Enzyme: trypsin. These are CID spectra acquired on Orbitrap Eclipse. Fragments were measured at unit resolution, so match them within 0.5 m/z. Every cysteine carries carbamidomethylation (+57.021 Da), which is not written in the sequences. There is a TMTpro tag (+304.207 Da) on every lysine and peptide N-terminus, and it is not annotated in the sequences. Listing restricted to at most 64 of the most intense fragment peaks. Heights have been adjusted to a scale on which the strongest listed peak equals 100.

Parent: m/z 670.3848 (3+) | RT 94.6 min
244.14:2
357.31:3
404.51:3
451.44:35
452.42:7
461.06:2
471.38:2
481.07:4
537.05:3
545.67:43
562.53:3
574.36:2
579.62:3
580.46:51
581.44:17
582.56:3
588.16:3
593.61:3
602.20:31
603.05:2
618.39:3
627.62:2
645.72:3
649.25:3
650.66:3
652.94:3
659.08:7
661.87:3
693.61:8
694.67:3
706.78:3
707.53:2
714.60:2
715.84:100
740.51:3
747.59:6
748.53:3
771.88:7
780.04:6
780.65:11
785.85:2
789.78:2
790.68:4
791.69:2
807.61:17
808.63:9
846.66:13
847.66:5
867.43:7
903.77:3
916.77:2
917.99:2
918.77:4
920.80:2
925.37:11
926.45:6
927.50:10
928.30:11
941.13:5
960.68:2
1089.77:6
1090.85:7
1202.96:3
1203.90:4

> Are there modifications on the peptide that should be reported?
The answer is no.

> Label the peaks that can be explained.
451.44 y1; 452.42 y1+i; 481.07 b6^2; 545.67 b7^2; 562.53 y2-H2O; 580.46 y2; 581.44 y2+i; 602.20 b8^2; 659.08 b9^2; 693.61 y3; 694.67 y3+i; 715.84 b10^2; 747.59 b4; 748.53 b4+i; 807.61 y4; 808.63 y4+i; 846.66 b5; 847.66 b5+i; 920.80 y5; 960.68 b6; 1089.77 b7

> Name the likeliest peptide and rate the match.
{"EIAEVNEINLEK": "99%"}

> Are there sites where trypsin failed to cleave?
No, none.

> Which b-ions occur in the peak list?
b4, b5, b6, b7, b8, b9 and b10.

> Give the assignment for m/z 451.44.
The peak at m/z 451.44 comes from y1, that is, the last residue (K), charge 1+.

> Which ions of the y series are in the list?
y1, y2, y3, y4 and y5.